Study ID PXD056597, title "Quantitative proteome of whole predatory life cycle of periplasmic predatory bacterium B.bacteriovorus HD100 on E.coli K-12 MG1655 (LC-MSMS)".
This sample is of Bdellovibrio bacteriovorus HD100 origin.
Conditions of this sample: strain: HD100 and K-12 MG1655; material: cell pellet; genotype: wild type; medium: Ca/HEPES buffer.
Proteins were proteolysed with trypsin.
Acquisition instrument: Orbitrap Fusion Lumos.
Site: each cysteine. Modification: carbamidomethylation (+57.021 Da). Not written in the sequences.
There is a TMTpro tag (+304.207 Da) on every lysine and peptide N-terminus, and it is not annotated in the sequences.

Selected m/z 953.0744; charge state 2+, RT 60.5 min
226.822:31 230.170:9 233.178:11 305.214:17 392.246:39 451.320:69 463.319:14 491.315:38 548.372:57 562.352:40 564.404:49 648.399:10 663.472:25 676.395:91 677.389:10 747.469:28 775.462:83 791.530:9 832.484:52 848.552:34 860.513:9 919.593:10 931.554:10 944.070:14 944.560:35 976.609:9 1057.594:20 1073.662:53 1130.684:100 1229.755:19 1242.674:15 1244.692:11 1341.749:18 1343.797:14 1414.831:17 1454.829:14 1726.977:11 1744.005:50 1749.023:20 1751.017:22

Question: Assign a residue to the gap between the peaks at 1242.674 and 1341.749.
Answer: It works out to 99.075, which fits valine (V) (residue mass 99.068).

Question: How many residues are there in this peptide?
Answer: Peptide length = 14 residues.

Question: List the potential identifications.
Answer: SVANVGPGAGQVLK
Confidence: 0.99

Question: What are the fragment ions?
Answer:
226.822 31 none
230.170 9 none
233.178 11 none
305.214 17 tag ion
392.246 39 b1
451.320 69 y1
463.319 14 a2
491.315 38 b2
548.372 57 none
562.352 40 b3
564.404 49 y2
648.399 10 a4
663.472 25 y3
676.395 91 b4
677.389 10 none
747.469 28 a5
775.462 83 b5
791.530 9 y4
832.484 52 b6
848.552 34 y5
860.513 9 none
919.593 10 y6
931.554 10 none
944.070 14 prec-18^2
944.560 35 prec-17^2
976.609 9 y7
1057.594 20 b9
1073.662 53 y8
1130.684 100 y9
1229.755 19 y10
1242.674 15 b11
1244.692 11 none
1341.749 18 b12
1343.797 14 y11
1414.831 17 y12
1454.829 14 b13
1726.977 11 none
1744.005 50 none
1749.023 20 none
1751.017 22 none

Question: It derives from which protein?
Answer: Cell wall surface anchor family protein (Bd2872, Q6MJA9), residues 485 to 498.

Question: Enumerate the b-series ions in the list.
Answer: b1, b2, b3, b4, b5, b6, b9, b11, b12 and b13.

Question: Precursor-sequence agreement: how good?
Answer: Since the calculated m/z is 953.0743, the error works out to +0.1 ppm.

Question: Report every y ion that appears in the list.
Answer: y1, y2, y3, y4, y5, y6, y7, y8, y9, y10, y11 and y12.